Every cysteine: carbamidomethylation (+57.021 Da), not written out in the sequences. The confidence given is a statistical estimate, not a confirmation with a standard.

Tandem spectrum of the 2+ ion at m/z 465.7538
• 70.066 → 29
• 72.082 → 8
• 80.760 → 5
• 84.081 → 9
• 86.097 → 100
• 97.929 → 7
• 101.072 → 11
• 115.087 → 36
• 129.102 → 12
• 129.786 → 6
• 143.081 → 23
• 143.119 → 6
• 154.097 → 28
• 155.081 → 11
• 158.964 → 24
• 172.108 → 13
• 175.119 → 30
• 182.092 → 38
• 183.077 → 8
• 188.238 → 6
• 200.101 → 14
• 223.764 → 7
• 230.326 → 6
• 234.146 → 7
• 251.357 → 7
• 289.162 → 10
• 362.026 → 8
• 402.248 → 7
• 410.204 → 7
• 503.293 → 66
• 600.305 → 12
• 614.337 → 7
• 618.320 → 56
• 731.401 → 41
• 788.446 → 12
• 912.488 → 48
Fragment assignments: {"y1": 175.119, "y2": 289.162, "y3": 402.248, "y4": 503.293, "y5": 618.320, "y6": 731.401, "b2": 200.101, "y5-H2O": 600.305, "b2-H2O": 182.092, "b2-NH3": 183.077, "b4-H2O": 410.204, "a1": 101.072, "a2": 172.108, "imm L/I": 86.097}
Peptide call: QALDTLNR
Certainty: 99%
Monoisotopic mass: 929.4930 Da | Precursor mass error: +0.0 ppm | Intensity explained: 57% | Stretches of unproven order: Q1-A2

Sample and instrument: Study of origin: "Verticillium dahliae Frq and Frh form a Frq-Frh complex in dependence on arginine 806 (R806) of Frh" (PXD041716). Sample origin: Verticillium dahliae JR2. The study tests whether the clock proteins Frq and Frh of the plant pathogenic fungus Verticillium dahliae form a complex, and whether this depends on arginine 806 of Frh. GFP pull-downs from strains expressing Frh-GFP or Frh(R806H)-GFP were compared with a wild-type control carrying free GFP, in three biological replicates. Sample conditions: strain: JR2; material: mycelium; medium: simulated xylem medium; time: 2 days; extract: GFP pull-down eluate. The sample was digested using trypsin. Recorded on Q Exactive HF. Peaks come from MaxQuant's processed lists, in which most multiply charged fragments are given as 1+.